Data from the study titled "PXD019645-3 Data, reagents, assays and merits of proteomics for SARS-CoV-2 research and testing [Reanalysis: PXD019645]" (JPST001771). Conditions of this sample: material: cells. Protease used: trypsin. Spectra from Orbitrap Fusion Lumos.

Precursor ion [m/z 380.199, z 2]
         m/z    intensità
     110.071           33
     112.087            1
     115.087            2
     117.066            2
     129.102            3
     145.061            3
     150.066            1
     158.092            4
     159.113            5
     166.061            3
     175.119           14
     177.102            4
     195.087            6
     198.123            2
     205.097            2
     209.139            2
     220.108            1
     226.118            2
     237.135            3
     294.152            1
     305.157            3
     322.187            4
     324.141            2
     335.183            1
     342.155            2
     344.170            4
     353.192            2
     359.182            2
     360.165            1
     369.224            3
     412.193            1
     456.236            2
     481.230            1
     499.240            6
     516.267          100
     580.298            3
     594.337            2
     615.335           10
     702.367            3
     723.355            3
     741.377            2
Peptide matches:
1. GSVHGFR (near certain)
Modifications: none
Chemical formula: C33H50N12O9
Calculated monoisotopic mass: 758.3824 Da
Bonds covered: 5 of 6
Neutral mass: 758.383 Da
Fragment assignments: 110.07 [H immonium], 112.09 [R-NH3 immonium], 117.07 [a2+], 145.06 [b2+], 158.09 [y1-NH3+], 175.12 [y1+], 177.10 [internal GF-CO], 195.09 [internal HG], 205.10 [internal GF], 209.14 [internal VH-CO], 226.12 [b3-H2O+], 237.14 [internal VH], 305.16 [y2-NH3+], 322.19 [y2+], 342.16 [internal HGF], 499.24 [y4-NH3+], 516.27 [y4+], 615.34 [y5+], 702.37 [y6+]